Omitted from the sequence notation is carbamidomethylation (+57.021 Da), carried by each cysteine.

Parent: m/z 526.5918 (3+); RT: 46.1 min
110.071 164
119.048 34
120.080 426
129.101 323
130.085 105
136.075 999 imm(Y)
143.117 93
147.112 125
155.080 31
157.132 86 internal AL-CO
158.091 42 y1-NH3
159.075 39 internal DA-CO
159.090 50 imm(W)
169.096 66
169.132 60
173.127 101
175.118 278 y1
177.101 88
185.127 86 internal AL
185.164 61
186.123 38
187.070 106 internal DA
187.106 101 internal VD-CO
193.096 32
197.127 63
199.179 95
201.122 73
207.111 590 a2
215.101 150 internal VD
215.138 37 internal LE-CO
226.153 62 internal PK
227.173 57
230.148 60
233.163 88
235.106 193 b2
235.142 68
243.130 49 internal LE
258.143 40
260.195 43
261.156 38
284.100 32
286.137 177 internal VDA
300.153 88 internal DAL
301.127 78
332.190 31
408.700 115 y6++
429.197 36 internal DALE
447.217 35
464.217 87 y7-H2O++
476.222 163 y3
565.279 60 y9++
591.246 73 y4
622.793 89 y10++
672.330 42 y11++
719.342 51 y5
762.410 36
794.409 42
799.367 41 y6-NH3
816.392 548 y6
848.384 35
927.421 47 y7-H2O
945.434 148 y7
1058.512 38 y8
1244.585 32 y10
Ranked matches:
- AYVDALEPKDWDR | 0.99
Mods: none
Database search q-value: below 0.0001
Protein match: Triosephosphate isomerase/glyceraldehyde-3-phosphate dehydrogenase (TPI-GapC3, Q9LE93)
Measured neutral mass: 1576.754 Da

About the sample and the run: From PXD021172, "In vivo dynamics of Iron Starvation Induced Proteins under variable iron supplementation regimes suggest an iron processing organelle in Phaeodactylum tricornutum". Material from Phaeodactylum tricornutum was analysed. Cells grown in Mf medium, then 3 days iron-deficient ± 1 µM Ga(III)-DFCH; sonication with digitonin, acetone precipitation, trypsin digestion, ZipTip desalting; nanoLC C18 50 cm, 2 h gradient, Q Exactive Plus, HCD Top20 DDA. Conditions of this sample: material: cells. Proteolysis: trypsin. Spectra were acquired on Q Exactive Plus.